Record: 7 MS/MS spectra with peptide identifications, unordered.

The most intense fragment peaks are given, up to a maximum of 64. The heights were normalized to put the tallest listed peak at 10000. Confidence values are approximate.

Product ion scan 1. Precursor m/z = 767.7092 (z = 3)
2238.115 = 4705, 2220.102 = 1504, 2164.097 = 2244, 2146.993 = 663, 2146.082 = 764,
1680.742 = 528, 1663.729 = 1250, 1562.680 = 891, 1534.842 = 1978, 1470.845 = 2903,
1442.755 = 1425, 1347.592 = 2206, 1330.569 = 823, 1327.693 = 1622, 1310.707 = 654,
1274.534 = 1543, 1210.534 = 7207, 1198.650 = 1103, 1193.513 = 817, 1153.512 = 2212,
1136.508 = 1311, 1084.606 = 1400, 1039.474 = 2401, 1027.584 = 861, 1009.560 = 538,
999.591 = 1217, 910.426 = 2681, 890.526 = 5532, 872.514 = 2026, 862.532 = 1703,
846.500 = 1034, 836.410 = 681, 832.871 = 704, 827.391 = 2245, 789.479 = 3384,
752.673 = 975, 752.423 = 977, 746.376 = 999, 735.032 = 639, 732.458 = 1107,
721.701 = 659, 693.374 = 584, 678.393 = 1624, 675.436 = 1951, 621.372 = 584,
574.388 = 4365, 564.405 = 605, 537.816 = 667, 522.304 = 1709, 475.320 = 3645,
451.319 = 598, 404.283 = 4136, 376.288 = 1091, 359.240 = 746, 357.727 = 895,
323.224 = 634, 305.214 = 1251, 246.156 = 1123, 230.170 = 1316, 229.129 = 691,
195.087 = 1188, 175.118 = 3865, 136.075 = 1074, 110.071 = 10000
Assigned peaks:
175.118	y(1)
246.156	y(2)
359.240	y(3)
522.304	y(4)
621.372	y(5)
678.393	y(6)
827.391	y(7)
1274.534	y(11)
404.283	b(1)
475.320	b(2)
574.388	b(3)
675.436	b(4)
732.458	b(5)
789.479	b(6)
890.526	b(7)
1027.584	b(8)
1084.606	b(9)
1198.650	b(10)
1327.693	b(11)
1680.742	b(14)
229.129	y(2)-NH3
910.426	y(8)-CH4SO
1039.474	y(9)-CH4SO
1153.512	y(10)-CH4SO
1210.534	y(11)-CH4SO
1347.592	y(12)-CH4SO
1562.680	y(15)-CH4SO
872.514	b(7)-H2O
1663.729	b(14)-NH3
376.288	a(1)
862.532	a(7)
999.591	a(8)
746.376	prec-CH4SO+++
195.087	int. HG
110.071	Imm-H
136.075	Imm-Y
305.214	tag ion
Likeliest peptide: [+304.2071]-VAVTGGTHGNEM[+15.9949]C[+45.9877]GVYLAR - fairly high, 90%

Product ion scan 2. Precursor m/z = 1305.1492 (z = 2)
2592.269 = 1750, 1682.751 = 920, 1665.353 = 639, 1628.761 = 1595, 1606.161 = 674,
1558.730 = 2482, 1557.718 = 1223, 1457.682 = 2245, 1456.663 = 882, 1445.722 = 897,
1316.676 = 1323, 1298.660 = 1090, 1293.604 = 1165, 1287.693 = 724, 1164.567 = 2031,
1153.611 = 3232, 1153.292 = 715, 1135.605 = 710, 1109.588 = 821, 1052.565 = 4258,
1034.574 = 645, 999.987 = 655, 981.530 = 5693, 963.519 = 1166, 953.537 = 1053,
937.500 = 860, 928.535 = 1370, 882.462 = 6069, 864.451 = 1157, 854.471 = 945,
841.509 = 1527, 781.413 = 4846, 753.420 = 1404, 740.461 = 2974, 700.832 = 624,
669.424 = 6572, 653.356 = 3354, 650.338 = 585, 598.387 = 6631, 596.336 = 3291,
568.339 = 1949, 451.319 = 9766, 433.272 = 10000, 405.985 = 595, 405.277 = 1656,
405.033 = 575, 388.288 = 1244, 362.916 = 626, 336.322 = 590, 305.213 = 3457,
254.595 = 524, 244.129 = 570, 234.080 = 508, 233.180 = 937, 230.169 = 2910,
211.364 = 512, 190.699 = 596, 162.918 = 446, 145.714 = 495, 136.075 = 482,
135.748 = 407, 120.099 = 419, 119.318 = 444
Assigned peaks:
451.319	y(1)
598.387	y(2)
669.424	y(3)
740.461	y(4)
841.509	y(5)
928.535	y(6)
1164.567	y(8)
1293.604	y(9)
1456.663	y(10)
1557.718	y(11)
1628.761	y(12)
433.272	b(1)
596.336	b(2)
653.356	b(3)
781.413	b(4)
882.462	b(5)
981.530	b(6)
1052.565	b(7)
1153.611	b(8)
1316.676	b(9)
1445.722	b(10)
864.451	b(5)-H2O
963.519	b(6)-H2O
1135.605	b(8)-H2O
1298.660	b(9)-H2O
405.277	a(1)
568.339	a(2)
753.420	a(4)
854.471	a(5)
953.537	a(6)
244.129	int. TAA
136.075	Imm-Y
305.213	tag ion
Likeliest peptide: [+304.2071]-QYGQTVATYESC[+45.9877]STAAFK[+304.2071] - fairly high, 90%

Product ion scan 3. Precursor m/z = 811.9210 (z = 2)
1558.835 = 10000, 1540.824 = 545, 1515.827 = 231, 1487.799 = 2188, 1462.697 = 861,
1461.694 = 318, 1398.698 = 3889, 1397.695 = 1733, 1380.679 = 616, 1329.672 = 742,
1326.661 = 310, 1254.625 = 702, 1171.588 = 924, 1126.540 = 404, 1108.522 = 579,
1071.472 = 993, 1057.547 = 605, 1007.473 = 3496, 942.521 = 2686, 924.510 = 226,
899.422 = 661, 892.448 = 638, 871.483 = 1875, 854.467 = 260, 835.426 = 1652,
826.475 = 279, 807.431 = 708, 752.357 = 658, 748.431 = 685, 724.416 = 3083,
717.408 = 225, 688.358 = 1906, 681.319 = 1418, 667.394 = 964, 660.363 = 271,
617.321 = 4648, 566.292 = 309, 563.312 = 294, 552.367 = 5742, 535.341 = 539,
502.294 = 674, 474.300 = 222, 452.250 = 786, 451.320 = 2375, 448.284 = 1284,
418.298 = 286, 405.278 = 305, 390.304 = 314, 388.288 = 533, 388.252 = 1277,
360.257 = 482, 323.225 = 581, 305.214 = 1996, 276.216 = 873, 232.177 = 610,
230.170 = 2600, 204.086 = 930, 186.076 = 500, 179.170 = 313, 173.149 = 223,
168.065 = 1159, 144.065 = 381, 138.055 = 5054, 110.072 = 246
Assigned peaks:
451.320	y(1)
552.367	y(2)
667.394	y(3)
724.416	y(4)
871.483	y(5)
942.521	y(6)
1057.547	y(7)
1171.588	y(8)
452.250	b(1)
566.292	b(2)
681.319	b(3)
752.357	b(4)
899.422	b(5)
1071.472	b(7)
535.341	y(2)-NH3
924.510	y(6)-H2O
502.294	b(2)-CH4SO
617.321	b(3)-CH4SO
688.358	b(4)-CH4SO
835.426	b(5)-CH4SO
892.448	b(6)-CH4SO
1007.473	b(7)-CH4SO
1108.522	b(8)-CH4SO
305.214	tag ion
Likeliest peptide: [+304.2071]-M[+15.9949]NDAFGDTK[+304.2071] - high, 99%
Calculated mass: 1621.8267 Da | Precursor error: +0.5 ppm

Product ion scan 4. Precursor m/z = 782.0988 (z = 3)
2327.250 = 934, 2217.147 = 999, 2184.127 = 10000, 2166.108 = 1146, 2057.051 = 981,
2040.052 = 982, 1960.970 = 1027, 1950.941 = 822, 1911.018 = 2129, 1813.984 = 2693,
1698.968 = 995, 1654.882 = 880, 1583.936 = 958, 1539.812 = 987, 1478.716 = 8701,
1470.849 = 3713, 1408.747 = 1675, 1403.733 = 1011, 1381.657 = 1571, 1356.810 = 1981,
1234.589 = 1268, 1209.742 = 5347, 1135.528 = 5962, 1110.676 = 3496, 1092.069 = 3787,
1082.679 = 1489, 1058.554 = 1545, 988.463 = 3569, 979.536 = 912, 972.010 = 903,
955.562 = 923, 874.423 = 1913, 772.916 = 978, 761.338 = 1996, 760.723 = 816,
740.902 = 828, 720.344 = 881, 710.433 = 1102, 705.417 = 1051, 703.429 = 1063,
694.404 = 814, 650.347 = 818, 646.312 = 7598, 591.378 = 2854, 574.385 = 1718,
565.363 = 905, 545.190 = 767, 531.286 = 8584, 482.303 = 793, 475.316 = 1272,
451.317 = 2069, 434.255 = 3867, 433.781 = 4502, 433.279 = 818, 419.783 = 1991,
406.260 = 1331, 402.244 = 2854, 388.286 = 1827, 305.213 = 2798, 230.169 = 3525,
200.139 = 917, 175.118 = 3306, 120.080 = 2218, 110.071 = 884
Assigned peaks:
175.118	y(1)
402.244	y(3)
531.286	y(4)
646.312	y(5)
761.338	y(6)
874.423	y(7)
988.463	y(8)
1135.528	y(9)
1234.589	y(10)
1381.657	y(11)
1478.716	y(12)
1911.018	y(13)
434.255	b(1)
433.781	b(2)++
482.303	b(3)++
1110.676	b(4)
1209.742	b(5)
1356.810	b(6)
1470.849	b(7)
1583.936	b(8)
1698.968	b(9)
1813.984	b(10)
972.010	b(11)++
2040.052	b(12)-NH3
406.260	a(1)
1082.679	a(4)
120.080	Imm-F
305.213	tag ion
Likeliest peptide: [+304.2071]-EK[+304.2071]PFVFNLDDENIR - high, 99%
Calculated mass: 2343.2720 Da | Precursor error: +1.1 ppm

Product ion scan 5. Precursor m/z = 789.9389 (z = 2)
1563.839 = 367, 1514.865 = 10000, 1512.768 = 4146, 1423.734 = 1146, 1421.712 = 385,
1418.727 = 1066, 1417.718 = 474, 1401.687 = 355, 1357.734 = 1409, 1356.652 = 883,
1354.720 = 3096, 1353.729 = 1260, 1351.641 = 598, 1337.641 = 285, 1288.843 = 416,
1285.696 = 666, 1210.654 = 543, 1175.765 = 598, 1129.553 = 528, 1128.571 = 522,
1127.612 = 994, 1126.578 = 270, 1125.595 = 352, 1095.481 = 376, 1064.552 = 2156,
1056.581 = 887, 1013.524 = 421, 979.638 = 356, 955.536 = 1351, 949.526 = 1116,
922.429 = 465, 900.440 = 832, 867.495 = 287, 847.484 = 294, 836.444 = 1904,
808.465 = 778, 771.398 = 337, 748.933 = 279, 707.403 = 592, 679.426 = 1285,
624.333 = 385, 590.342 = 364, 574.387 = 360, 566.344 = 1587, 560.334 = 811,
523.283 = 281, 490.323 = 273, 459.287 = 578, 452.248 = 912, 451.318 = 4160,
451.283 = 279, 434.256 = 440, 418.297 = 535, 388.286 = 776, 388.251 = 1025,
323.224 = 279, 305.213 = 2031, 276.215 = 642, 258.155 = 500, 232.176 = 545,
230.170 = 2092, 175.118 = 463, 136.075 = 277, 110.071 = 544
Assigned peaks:
451.318	y(1)
566.344	y(2)
679.426	y(3)
808.465	y(4)
955.536	y(5)
1056.581	y(6)
1127.612	y(7)
452.248	b(1)
523.283	b(2)
624.333	b(3)
771.398	b(4)
900.440	b(5)
1013.524	b(6)
459.287	b(2)-CH4SO
560.334	b(3)-CH4SO
707.403	b(4)-CH4SO
836.444	b(5)-CH4SO
949.526	b(6)-CH4SO
1064.552	b(7)-CH4SO
305.213	tag ion
Likeliest peptide: [+304.2071]-M[+15.9949]ATFEIDK[+304.2071] - high, 99%
Calculated mass: 1577.8620 Da | Precursor error: +0.8 ppm

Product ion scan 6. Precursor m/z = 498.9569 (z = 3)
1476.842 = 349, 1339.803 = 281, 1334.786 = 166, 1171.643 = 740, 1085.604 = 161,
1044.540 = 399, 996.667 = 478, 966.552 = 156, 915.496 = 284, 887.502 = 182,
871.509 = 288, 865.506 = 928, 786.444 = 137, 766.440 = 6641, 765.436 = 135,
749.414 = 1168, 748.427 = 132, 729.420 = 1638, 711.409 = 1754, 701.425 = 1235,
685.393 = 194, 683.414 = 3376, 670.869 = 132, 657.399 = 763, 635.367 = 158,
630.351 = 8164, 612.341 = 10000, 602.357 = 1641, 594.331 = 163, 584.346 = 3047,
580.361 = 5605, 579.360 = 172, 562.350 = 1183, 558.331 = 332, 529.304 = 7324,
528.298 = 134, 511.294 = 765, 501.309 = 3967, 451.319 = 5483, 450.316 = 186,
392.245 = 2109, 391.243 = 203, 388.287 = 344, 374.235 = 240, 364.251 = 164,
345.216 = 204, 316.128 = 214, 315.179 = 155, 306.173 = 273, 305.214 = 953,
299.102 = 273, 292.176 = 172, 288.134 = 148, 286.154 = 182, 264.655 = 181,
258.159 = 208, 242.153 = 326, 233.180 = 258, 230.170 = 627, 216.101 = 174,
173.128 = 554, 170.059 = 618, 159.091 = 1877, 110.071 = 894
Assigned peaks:
451.319	y(1)
580.361	y(2)
766.440	y(3)
865.506	y(4)
966.552	y(5)
392.245	b(1)
529.304	b(2)
630.351	b(3)
729.420	b(4)
915.496	b(5)
1044.540	b(6)
562.350	y(2)-H2O
748.427	y(3)-H2O
749.414	y(3)-NH3
1085.604	y(6)-H2O
511.294	b(2)-H2O
612.341	b(3)-H2O
711.409	b(4)-H2O
364.251	a(1)
501.309	a(2)
602.357	a(3)
701.425	a(4)
887.502	a(5)
258.159	int. VW-CO
286.154	int. VW
288.134	int. WE-CO
316.128	int. WE
110.071	Imm-H
159.091	Imm-W
305.214	tag ion
Likeliest peptide: [+304.2071]-SHTVWEK[+304.2071] - high, 99%
Calculated mass: 1493.8488 Da | Precursor error: +0.1 ppm

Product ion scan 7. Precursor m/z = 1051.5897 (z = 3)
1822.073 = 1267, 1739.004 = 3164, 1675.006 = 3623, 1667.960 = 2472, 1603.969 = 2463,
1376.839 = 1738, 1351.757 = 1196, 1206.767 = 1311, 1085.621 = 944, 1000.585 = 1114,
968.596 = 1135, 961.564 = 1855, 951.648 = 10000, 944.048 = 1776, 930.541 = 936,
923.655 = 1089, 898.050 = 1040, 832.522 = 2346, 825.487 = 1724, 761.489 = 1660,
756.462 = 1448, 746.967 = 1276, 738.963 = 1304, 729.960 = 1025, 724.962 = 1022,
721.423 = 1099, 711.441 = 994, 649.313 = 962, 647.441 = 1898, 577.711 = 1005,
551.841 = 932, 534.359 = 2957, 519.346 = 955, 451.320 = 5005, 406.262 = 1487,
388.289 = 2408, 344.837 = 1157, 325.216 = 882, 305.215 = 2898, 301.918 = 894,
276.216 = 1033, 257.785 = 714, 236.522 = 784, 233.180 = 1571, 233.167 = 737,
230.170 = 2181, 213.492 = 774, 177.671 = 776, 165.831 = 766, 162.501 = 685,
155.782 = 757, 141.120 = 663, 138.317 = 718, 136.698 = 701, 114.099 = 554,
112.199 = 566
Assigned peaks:
451.320	y(1)
711.441	y(3)
825.487	y(4)
406.262	b(1)
519.346	b(2)
951.648	b(3)
1206.767	b(6)
1667.960	b(10)
1739.004	b(11)
534.359	y(2)-CH4SO
647.441	y(3)-CH4SO
761.489	y(4)-CH4SO
832.522	y(5)-CH4SO
961.564	y(6)-CH4SO
1376.839	b(8)-CH4SO
1603.969	b(10)-CH4SO
1675.006	b(11)-CH4SO
1822.073	b(12)-CH4SO
923.655	a(3)
305.215	tag ion
Likeliest peptide: [+304.2071]-TLK[+304.2071]PGTM[+15.9949]SVQAFLEEANLM[+15.9949]K[+304.2071] - fairly high, 90%
Calculated mass: 3151.7443 Da | Precursor error: +0.9 ppm

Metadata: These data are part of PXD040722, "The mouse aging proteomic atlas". The sample was sourced from Mus musculus. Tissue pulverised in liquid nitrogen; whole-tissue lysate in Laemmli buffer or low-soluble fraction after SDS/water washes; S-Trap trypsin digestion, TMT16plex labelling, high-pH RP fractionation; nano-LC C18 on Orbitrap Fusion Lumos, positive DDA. Digestion was done with trypsin. Instrument used: Orbitrap Fusion Lumos.